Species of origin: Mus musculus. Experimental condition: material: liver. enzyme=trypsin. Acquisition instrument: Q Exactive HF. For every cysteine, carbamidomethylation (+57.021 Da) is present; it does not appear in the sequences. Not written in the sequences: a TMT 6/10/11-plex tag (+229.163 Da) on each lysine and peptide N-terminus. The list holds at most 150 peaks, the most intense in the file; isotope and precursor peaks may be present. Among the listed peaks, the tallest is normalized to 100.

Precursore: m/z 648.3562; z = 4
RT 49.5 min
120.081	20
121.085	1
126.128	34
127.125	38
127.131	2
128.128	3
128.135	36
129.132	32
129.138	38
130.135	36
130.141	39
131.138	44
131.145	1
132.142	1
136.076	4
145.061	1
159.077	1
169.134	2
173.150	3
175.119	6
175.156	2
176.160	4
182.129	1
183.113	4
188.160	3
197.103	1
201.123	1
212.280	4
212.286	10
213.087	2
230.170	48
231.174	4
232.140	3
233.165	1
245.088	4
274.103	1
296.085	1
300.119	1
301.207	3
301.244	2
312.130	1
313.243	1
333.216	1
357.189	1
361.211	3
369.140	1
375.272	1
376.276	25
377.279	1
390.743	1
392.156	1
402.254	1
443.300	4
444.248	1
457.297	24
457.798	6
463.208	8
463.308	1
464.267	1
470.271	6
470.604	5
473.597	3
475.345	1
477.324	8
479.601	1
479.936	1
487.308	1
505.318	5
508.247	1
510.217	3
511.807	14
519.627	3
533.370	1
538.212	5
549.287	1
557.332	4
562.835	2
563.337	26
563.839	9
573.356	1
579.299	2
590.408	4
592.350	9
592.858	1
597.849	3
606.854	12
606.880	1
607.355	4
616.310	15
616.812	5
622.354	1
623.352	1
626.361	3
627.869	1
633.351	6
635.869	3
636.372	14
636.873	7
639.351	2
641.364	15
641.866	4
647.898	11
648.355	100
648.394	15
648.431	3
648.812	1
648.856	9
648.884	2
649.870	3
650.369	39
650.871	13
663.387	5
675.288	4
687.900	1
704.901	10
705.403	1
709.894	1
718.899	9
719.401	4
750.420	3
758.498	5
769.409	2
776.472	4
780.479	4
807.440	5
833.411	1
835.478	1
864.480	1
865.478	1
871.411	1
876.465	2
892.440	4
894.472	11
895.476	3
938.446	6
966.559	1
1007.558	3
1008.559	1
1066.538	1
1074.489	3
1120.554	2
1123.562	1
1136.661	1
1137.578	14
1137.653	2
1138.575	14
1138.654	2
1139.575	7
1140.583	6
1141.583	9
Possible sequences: {"ATGPKPDSSHFISGSASEK": 0.99}
Modifications: only the fixed ones | Elemental formula: C105[13C]12H187N26[15N]3O36 | Mass error: -1.9 ppm | Explained intensity: 67% | Bond coverage: 15 of 18 | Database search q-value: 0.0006 | Order taken from the database: G3-K5, P6-D7
Peak annotations: 120.081 imm F, 121.085 imm F 13C, 126.128 tag reporter, 127.125 tag reporter, 127.131 tag reporter, 128.128 tag reporter, 128.135 tag reporter, 129.132 tag reporter, 129.138 tag reporter, 130.135 tag reporter, 130.141 tag reporter, 131.138 tag reporter, 131.145 tag reporter, 132.142 tag reporter 13C, 145.061 int SG, 159.077 int TG, 183.113 int IS-H2O, 201.123 int IS, 213.087 int PD, 230.170 intact tag, 231.174 intact tag 13C, 300.119 int PDS, 301.207 b1+, 312.130 int SSH, 376.276 y1+, 377.279 y1+ 13C, 402.254 b2+, 457.297 b5++, 457.798 b5++ 13C, 479.601 b10+++, 479.936 b10+++ 13C, 487.308 y2-H2O+, 505.318 y2+, 563.337 b7++, 563.839 b7++ 13C, 592.350 y3+, 597.849 b8-H2O++, 606.854 b8++, 607.355 b8++ 13C, 641.364 b9-H2O++, 641.866 b9-H2O++ 13C, 648.355 prec++++, 650.369 b9++, 650.871 b9++ 13C, 663.387 y4+, 709.894 b10-H2O++, 718.899 b10++, 719.401 b10++ 13C, 750.420 y5+, 807.440 y6+, 876.465 y7-H2O+, 894.472 y7+, 895.476 y7+ 13C, 1007.558 y8+, 1008.559 y8+ 13C